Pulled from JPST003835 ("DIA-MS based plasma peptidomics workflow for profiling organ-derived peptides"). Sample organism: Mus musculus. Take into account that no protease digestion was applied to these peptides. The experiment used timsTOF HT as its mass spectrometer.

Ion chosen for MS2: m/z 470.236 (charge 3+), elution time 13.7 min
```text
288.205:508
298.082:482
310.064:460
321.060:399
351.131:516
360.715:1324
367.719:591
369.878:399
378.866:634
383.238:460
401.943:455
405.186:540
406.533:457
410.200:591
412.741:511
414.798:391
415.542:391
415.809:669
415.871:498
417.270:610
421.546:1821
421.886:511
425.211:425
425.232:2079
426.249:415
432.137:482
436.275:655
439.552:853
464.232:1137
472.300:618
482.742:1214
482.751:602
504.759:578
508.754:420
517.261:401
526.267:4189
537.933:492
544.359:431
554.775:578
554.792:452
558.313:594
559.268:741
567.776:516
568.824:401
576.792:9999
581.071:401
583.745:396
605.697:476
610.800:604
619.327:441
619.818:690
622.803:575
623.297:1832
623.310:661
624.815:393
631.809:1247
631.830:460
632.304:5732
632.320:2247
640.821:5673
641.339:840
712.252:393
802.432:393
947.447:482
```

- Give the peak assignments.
  288.205 is y2 +LR, 360.715 is y5^2+ +ERF, 425.232 is y6^2+ +E, 482.751 is y7^2+ +D, 526.267 is y8^2+ +S, 576.792 is y9^2+ +T, 640.821 is y10^2+ +Q, 517.261 is y8-H2O^2+, 631.809 is y10-H2O^2+, 632.304 is y10-NH3^2+, 464.232 is prec-H2O^3+

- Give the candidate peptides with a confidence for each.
  GAQTSDEERFLR [0.99]

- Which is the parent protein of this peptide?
  SRA stem-loop-interacting RNA-binding protein, mitochondrial (Slirp, Q9D8T7), residues 101 to 112.